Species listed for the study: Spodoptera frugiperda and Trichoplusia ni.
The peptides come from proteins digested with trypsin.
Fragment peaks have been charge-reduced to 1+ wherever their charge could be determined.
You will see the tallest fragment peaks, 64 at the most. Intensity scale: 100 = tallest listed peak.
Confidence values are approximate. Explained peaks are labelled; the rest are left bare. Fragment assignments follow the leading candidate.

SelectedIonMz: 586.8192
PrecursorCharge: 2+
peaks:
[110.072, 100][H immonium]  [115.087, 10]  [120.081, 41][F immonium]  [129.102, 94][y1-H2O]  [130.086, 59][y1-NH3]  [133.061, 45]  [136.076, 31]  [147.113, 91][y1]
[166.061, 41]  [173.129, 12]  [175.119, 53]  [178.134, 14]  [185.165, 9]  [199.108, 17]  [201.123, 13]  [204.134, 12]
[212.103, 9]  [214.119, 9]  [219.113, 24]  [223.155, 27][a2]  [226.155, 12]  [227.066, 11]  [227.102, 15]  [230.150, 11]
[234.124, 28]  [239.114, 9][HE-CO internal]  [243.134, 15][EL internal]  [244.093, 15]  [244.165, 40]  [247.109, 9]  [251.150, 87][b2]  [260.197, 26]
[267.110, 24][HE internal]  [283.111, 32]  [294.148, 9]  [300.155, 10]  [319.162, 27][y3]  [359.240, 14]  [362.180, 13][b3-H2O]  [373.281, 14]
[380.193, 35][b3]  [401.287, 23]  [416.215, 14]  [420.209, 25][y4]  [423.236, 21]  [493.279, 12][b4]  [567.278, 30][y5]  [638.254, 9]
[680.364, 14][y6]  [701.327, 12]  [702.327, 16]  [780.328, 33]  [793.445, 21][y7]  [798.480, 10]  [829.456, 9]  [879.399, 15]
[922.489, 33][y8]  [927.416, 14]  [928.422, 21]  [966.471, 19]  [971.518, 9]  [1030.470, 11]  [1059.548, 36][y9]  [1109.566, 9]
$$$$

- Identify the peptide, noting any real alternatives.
  LHELIFTGDK
Est. probability: 99%

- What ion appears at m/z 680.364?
  m/z 680.364 is assigned as y6, that is, the last 6 residues (IFTGDK), charge 1+.

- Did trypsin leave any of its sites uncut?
  No.

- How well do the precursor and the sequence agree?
  The theoretical value, m/z 586.8191, yields a relative error of +0.1 ppm.

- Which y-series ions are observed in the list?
  y1, y3, y4, y5, y6, y7, y8 and y9.